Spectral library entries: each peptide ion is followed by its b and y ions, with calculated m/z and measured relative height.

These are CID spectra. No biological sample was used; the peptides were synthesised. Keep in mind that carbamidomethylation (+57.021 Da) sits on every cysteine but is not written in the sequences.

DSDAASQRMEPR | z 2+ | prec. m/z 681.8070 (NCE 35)
203.066	1 b2
272.172	49 y2
318.093	1 b3
389.130	1 b4
401.214	1 y3
408.711	1 y6(2+)
416.183	1 b8(2+)
452.227	1 y7(2+)
460.167	1 b5
487.745	1 y8(2+)
523.264	89 y9(2+)
532.255	4 y4
546.225	1 b10(2+)
547.199	1 b6
580.777	6 y10(2+)
624.294	100 y11(2+)
688.356	1 y5
816.414	1 y6
831.359	2 b8
903.447	1 y7
962.400	3 b9
974.484	1 y8
1045.521	1 y9
1091.442	72 b10
1160.548	1 y10
1188.495	1 b11

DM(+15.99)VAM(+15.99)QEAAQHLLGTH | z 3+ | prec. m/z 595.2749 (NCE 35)
214.119	1 y4(2+)
257.124	1 y2
263.070	16 b2
314.146	3 y3
339.190	1 y6(2+)
362.138	9 b3
403.219	1 y7(2+)
427.230	3 y4
433.175	4 b4
474.257	6 y9(2+)
538.778	21 y10(2+)
580.211	7 b5
602.807	3 y11(2+)
622.755	2 b11(2+)
676.325	27 y12(2+)
677.373	9 y6
679.297	2 b12(2+)
708.269	2 b6
711.843	100 y13(2+)
735.839	3 b13(2+)
761.378	94 y14(2+)
764.350	2 b14(2+)
805.432	3 y7
837.312	2 b7
876.469	2 y8
908.349	1 b8
947.506	2 y9
979.386	1 b9
1076.548	1 y10
1107.445	1 b10
1204.607	1 y11
1244.503	1 b11
1351.642	1 y12
1357.588	1 b12

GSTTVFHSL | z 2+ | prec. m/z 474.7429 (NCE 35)
145.061	1 b2
219.134	6 y2
246.108	1 b3
252.134	1 y4(2+)
301.668	1 y5(2+)
347.156	5 b4
356.193	9 y3
402.716	24 y7(2+)
409.196	1 b8(2+)
446.225	54 b5
446.232	54 y8(2+)
503.261	100 y4
593.293	4 b6
602.330	20 y5
703.377	12 y6
730.352	10 b7
804.425	5 y7
817.384	2 b8

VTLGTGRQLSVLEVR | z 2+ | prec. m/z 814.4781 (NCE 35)
274.187	35 y2
314.207	1 b3
343.203	1 b7(2+)
371.229	1 b4
403.230	4 y3
407.233	1 b8(2+)
408.253	1 y7(2+)
463.775	1 b9(2+)
472.277	1 b5
472.282	1 y8(2+)
507.291	2 b10(2+)
516.314	7 y4
529.298	1 b6
550.333	2 y9(2+)
556.825	3 b11(2+)
578.844	5 y10(2+)
613.367	2 b12(2+)
615.382	6 y5
629.367	3 y11(2+)
657.878	5 y12(2+)
677.888	2 b13(2+)
685.399	13 b7
702.414	17 y6
714.420	11 y13(2+)
727.422	2 b14(2+)
764.944	3 y14(2+)
815.499	1 y7
926.542	14 b9
943.557	19 y8
1013.574	8 b10
1099.658	1 y9
1112.642	15 b11
1156.680	1 y10
1225.726	14 b12
1257.727	1 y11
1314.749	1 y12
1354.769	100 b13
1427.833	1 y13
1453.837	17 b14

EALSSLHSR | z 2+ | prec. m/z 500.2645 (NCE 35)
175.119	5 y1
201.087	23 b2
256.651	1 y4(2+)
262.151	35 y2
300.167	6 y5(2+)
314.171	8 b3
343.683	27 y6(2+)
399.210	58 y3
400.225	92 y7(2+)
413.209	1 b8(2+)
435.743	25 y8(2+)
488.235	2 b5
512.294	31 y4
599.326	58 y5
601.319	5 b6
686.358	100 y6
738.378	14 b7
799.442	28 y7
825.410	4 b8
870.479	1 y8

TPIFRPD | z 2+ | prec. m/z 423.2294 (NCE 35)
134.045	1 y1
199.108	11 b2
231.098	5 y2
308.184	1 b5(2+)
312.192	11 b3
324.179	21 y5(2+)
356.711	1 b6(2+)
372.706	100 y6(2+)
387.199	11 y3
459.260	3 b4
534.267	52 y4
615.361	7 b5
647.351	47 y5
712.414	1 b6
744.404	4 y6

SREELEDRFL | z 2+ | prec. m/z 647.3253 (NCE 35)
244.140	10 b2
279.170	6 y2
308.158	1 b5(2+)
340.174	1 y5(2+)
373.183	6 b3
430.193	1 b7(2+)
435.271	100 y3
461.237	1 y7(2+)
502.226	29 b4
508.244	56 b8(2+)
525.759	2 y8(2+)
550.298	67 y4
581.778	23 b9(2+)
615.310	21 b5
679.341	12 y5
744.352	74 b6
792.425	31 y6
859.379	97 b7
921.468	13 y7
1015.480	1 b8
1050.510	18 y8

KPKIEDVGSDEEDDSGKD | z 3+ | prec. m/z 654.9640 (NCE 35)
226.155	12 b2
234.171	1 b4(2+)
261.114	1 y5(2+)
262.140	6 y2
318.627	1 y6(2+)
319.161	12 y3
354.250	4 b3
356.205	11 b6(2+)
383.148	11 y7(2+)
406.193	67 y4
434.250	5 b8(2+)
467.334	7 b4
477.766	17 b9(2+)
505.183	6 y9(2+)
521.220	36 y5
535.280	96 b10(2+)
548.699	14 y10(2+)
577.210	21 y11(2+)
596.377	12 b5
599.801	65 b11(2+)
626.744	20 y12(2+)
636.247	66 y6
664.322	15 b12(2+)
684.258	2 y13(2+)
711.404	28 b6
721.836	43 b13(2+)
765.290	77 y7
779.349	78 b14(2+)
805.321	6 y15(2+)
810.472	50 b7
822.865	60 b15(2+)
851.376	52 b16(2+)
867.493	100 b8
869.369	31 y16(2+)
894.332	53 y8
915.424	42 b17(2+)
917.895	54 y17(2+)
954.525	13 b9
1009.359	43 y9
1069.552	9 b10
1096.391	21 y10
1153.413	33 y11
1198.595	3 b11
1252.481	5 y12
1327.638	1 b12
1367.508	1 y13
1442.665	1 b13
1496.551	1 y14
1557.692	1 b14

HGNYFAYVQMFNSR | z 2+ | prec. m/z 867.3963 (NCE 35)
262.151	1 y2
309.131	11 b3
376.194	33 y3
427.185	6 b7(2+)
441.219	1 y7(2+)
472.194	32 b4
523.262	51 y4
558.269	10 y9(2+)
606.269	36 b10(2+)
619.262	51 b5
654.303	40 y5
690.299	44 b6
713.335	10 y11(2+)
736.824	27 b12(2+)
770.356	12 y12(2+)
780.340	18 b13(2+)
782.361	100 y6
853.363	52 b7
881.430	61 y7
952.431	51 b8
1044.493	88 y8
1080.490	38 b9
1115.530	92 y9
1211.530	17 b10
1262.599	92 y10
1358.599	15 b11
1425.662	54 y11
1472.642	4 b12
1539.705	51 y12
1559.674	11 b13
1596.726	25 y13

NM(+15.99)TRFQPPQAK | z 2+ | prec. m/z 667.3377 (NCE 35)
218.150	5 y2
262.086	1 b2
270.661	1 y5(2+)
346.208	1 y3
363.133	1 b3
397.684	1 b6(2+)
408.224	1 y7(2+)
443.261	10 y4
446.211	4 b7(2+)
486.275	2 y8(2+)
494.737	4 b8(2+)
519.234	5 b4
536.799	6 y9(2+)
540.314	94 y5
558.766	10 b9(2+)
594.285	16 b10(2+)
610.316	4 y10(2+)
794.361	100 b6
815.441	5 y7
891.414	5 b7
971.542	1 y8
988.467	1 b8
1072.590	3 y9
1116.526	11 b9
1187.563	10 b10

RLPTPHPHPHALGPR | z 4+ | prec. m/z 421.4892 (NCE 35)
165.100	1 y3(2+)
175.119	10 y1
184.126	1 b3(2+)
221.642	3 y4(2+)
234.806	41 b6(3+)
257.161	9 y5(2+)
267.157	3 b7(3+)
270.192	7 b2
272.172	7 y2
283.176	5 b5(2+)
295.500	2 y8(3+)
312.844	4 b8(3+)
325.690	15 y6(2+)
327.851	13 y9(3+)
329.193	50 y3
345.195	10 b9(3+)
351.706	33 b6(2+)
367.245	12 b3
373.537	17 y10(3+)
374.217	100 y7(2+)
390.881	39 b10(3+)
400.232	31 b7(2+)
405.888	24 y11(3+)
414.560	79 b11(3+)
442.277	32 y4
452.255	9 b12(3+)
468.293	12 b4
468.762	82 b8(2+)
471.262	6 b13(3+)
471.921	4 y13(3+)
491.272	48 y9(2+)
503.613	6 b14(3+)
509.616	20 y14(3+)
513.314	46 y5
517.288	12 b9(2+)
559.802	16 y10(2+)
565.346	7 b5
585.818	18 b10(2+)
608.328	7 y11(2+)
621.336	5 b11(2+)
650.373	4 y6
702.405	12 b6
706.389	1 b13(2+)
707.379	1 y13(2+)
747.426	27 y7
763.921	1 y14(2+)
799.457	1 b7
884.485	1 y8
936.516	1 b8
981.538	1 y9

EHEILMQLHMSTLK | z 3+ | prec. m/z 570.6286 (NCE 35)
255.121	1 b4(2+)
260.197	10 y2
267.109	9 b2
290.162	1 y5(2+)
358.692	11 y6(2+)
361.245	2 y3
377.184	18 b6(2+)
396.151	11 b3
415.234	5 y7(2+)
441.213	21 b7(2+)
448.277	7 y4
479.263	10 y8(2+)
497.755	7 b8(2+)
509.235	6 b4
544.783	23 y9(2+)
566.284	2 b9(2+)
579.317	8 y5
601.325	56 y10(2+)
622.320	3 b5
631.805	3 b10(2+)
657.867	39 y11(2+)
675.321	4 b11(2+)
716.376	24 y6
722.389	100 y12(2+)
725.844	7 b12(2+)
753.360	29 b6
782.387	5 b13(2+)
790.918	4 y13(2+)
829.460	5 y7
881.419	3 b7
957.519	4 y8
994.503	3 b8
1088.559	1 y9
1201.643	1 y10
1314.727	1 y11

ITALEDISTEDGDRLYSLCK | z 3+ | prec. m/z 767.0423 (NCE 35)
215.139	1 b2
254.133	1 y4(2+)
286.176	2 b3
307.143	1 y2
399.260	2 b4
420.228	1 y3
470.258	1 y7(2+)
507.260	1 y4
528.303	2 b5
556.282	2 y9(2+)
613.795	1 y10(2+)
643.330	2 b6
670.323	2 y5
678.317	3 y11(2+)
728.840	8 y12(2+)
756.414	2 b7
758.860	1 b14(2+)
772.357	2 y13(2+)
783.407	1 y6
815.402	1 b15(2+)
828.898	6 y14(2+)
843.446	1 b8
886.412	24 y15(2+)
939.508	1 y7
940.450	1 b17(2+)
944.494	1 b9
950.933	42 y16(2+)
1007.475	26 y17(2+)
1042.994	100 y18(2+)
1054.535	1 y8
1073.536	1 b10
1077.007	1 b19(2+)
1093.518	17 y19(2+)
1111.556	1 y9
1188.563	1 b11
1226.583	1 y10
1245.584	1 b12
1355.626	1 y11
1360.611	1 b13
1456.674	1 y12
1792.860	1 b16

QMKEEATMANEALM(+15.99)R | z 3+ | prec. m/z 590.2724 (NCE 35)
175.119	10 y1
218.123	3 y3(2+)
259.126	3 b4(2+)
260.106	3 b2
318.163	1 y5(2+)
322.154	29 y2
359.165	1 b6(2+)
375.184	21 y6(2+)
388.201	3 b3
409.689	12 b7(2+)
410.703	26 y7(2+)
435.238	64 y3
475.210	35 b8(2+)
476.223	33 y8(2+)
506.276	100 y4
510.728	58 b9(2+)
517.244	6 b4
526.747	14 y9(2+)
562.265	18 y10(2+)
567.750	38 b10(2+)
632.271	45 b11(2+)
635.318	41 y5
646.286	2 b5
667.789	46 b12(2+)
691.308	3 y12(2+)
717.324	9 b6
724.331	26 b13(2+)
749.361	91 y6
755.355	6 y13(2+)
797.849	19 b14(2+)
818.371	18 b7
820.398	48 y7
949.412	11 b8
951.439	9 y8
1020.449	10 b9
1052.486	2 y9
1134.492	2 b10
1263.534	1 b11